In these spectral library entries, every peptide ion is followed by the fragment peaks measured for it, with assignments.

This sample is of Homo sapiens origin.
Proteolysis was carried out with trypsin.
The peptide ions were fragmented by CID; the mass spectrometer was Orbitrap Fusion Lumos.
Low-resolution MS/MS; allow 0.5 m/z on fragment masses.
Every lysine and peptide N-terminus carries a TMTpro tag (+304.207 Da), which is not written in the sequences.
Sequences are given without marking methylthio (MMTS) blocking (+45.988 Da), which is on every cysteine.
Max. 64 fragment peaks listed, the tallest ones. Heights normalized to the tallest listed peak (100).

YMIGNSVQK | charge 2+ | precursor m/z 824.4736
305.24 6
440.31 18 a1
451.28 56 y1
452.12 7 y1 isotope
468.29 54 b1
548.36 12
561.38 9 y2-H2O
562.41 18 y2-NH3
579.37 40 y2
599.32 60 b2
600.36 6 b2 isotope
678.42 14 y3
684.34 10 a3
712.38 80 b3
713.33 9 b3 isotope
765.47 23 y4
769.38 21 b4
780.43 8
797.61 5
801.98 8
803.22 9
806.60 18
815.73 96 precursor-H2O^2+
816.50 20
861.44 6 y5-H2O
879.54 16 y5
883.50 26 b5
884.45 6 b5 isotope
924.79 6
935.64 6
936.53 100 y6
937.39 24 y6 isotope
952.42 5 b6-H2O
970.50 18 b6
1049.59 49 y7
1050.53 10 y7 isotope
1051.52 21 b7-H2O
1069.56 39 b7
1070.50 9 b7 isotope
1100.49 8
1169.63 6 a8
1180.63 68 y8
1181.64 15 y8 isotope
1197.58 45 b8
1198.58 7 b8 isotope
1215.59 6
1343.68 8
1415.71 11
1416.69 9
1418.78 26
1419.83 6
1469.81 7
1470.73 6
1472.74 6
1475.73 6
1486.80 39
1487.77 92
1488.75 58
1489.77 47
1490.85 12
1491.88 14
1492.83 93
1493.80 70
1494.71 16
Probability: 99%

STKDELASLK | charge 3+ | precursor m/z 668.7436
338.12 17
339.19 7
406.56 13
407.32 7
418.26 12 y5^2+
451.23 43 y1
521.05 53 b4^2+
531.37 13
548.34 29
549.46 10
560.19 10
564.40 9 y2
585.45 28 b5^2+
590.20 13
590.91 12
596.92 11
612.87 10
632.12 7
635.74 21
641.64 16
642.52 17
647.15 14
651.48 25 y3
660.00 24
661.36 12
663.13 18 precursor-H2O^3+
677.50 20 b7^2+
678.42 8
705.38 7 y4-NH3
712.08 7 b8-H2O^2+
721.00 19 b8^2+
722.41 15 y4
729.60 12
768.70 16 b9-H2O^2+
777.82 14 b9^2+
806.51 15
807.45 7
826.33 7
833.74 21
834.61 20
835.42 9
851.08 9
886.79 20
887.77 11
888.82 9
915.71 10
916.70 10
919.65 8
922.33 43
923.24 100
924.25 46
925.32 90 b3
926.08 60
931.50 8
939.98 8
964.61 16 y6
965.51 10 y6 isotope
1016.61 8
1176.59 15
1177.67 10
1180.57 7
1181.63 11
1182.65 18
1193.63 7
Probability: 99%

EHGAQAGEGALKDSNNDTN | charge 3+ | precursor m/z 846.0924
414.28 26 b5^2+
449.94 13 b6^2+
542.89 25 b8^2+
560.26 10
571.28 27 b2
597.16 23
597.89 12 b10-H2O^2+
606.81 46 b10^2+
625.03 11
647.17 13 y6-NH3
663.25 25 b11^2+ or y9^2+
664.16 18 y6
692.07 10
699.45 12
723.78 9
727.04 13 y11^2+
730.25 19
762.32 29
768.45 53 b17^3+
769.11 10
779.23 17 y7
780.27 11
787.37 15
790.32 9
796.22 41
797.23 14
802.18 58 b18^3+
805.19 12
810.69 12
811.60 9
813.55 14
816.44 15
819.61 28
820.62 15
821.62 11
822.74 11
823.86 15
827.09 52
828.25 29
829.15 15
830.20 11
834.23 34
834.84 64
835.98 19
837.04 19
879.61 97 b12^2+
898.38 18 b6
937.18 100 b13^2+
941.77 14
955.28 9 b7 or y16^2+
966.20 17
980.65 21 b14^2+
983.65 18 y17^2+
1037.25 12
1038.02 10
1084.51 13 b8
1180.20 9
1188.73 10
1191.33 9
1194.58 10
1211.60 19 y8
1212.56 14
1325.69 10 b11
1452.61 12 y11
Probability: 99%